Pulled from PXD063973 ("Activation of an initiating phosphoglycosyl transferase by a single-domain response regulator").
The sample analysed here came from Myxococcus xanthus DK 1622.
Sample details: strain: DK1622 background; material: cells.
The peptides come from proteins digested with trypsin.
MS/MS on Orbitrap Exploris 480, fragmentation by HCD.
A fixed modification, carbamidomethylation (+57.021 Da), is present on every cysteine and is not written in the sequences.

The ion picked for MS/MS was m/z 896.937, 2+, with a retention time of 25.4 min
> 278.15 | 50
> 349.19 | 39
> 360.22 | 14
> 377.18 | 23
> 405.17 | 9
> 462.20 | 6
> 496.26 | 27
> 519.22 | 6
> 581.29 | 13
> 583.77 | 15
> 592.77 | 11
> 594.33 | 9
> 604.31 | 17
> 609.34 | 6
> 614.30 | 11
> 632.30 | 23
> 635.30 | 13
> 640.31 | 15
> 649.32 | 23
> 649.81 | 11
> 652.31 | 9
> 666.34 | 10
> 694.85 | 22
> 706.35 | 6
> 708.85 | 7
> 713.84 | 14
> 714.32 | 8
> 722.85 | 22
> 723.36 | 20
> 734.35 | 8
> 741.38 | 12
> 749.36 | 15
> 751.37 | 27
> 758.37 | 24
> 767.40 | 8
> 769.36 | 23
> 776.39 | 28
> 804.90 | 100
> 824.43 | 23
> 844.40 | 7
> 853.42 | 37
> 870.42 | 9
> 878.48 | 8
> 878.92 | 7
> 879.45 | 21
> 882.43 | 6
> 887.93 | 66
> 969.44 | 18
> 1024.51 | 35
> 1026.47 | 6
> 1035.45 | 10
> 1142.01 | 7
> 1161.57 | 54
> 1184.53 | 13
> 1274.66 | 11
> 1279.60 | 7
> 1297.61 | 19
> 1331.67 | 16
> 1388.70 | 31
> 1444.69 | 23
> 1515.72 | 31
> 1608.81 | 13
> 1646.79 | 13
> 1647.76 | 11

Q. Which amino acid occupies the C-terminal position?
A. Residue: lysine (K).

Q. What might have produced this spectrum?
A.
- SPGYGGLHEAGGTLFAMK (confidence 99%)

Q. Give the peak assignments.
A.
278.15 y2
349.19 y3
377.18 a4
405.17 b4
462.20 b5
496.26 y4
519.22 b6
581.29 y11 2+
583.77 b13-H2O 2+
592.77 b13 2+
604.31 a7
609.34 y5
614.30 b7-H2O
632.30 b7
640.31 b14-H2O 2+
649.32 b14 2+
666.34 y13 2+
694.85 y14 2+
713.84 b15-H2O 2+
722.85 b15 2+
749.36 b16-H2O 2+
758.37 b16 2+
769.36 b8
776.39 y15 2+
804.90 y16 2+
824.43 y8
853.42 y17 2+
887.93 p-H2O 2+
969.44 b10
1024.51 y10
1026.47 b11
1161.57 y11
1184.53 b13
1274.66 y12
1279.60 b14-H2O
1297.61 b14
1331.67 y13
1388.70 y14
1444.69 b15
1515.72 b16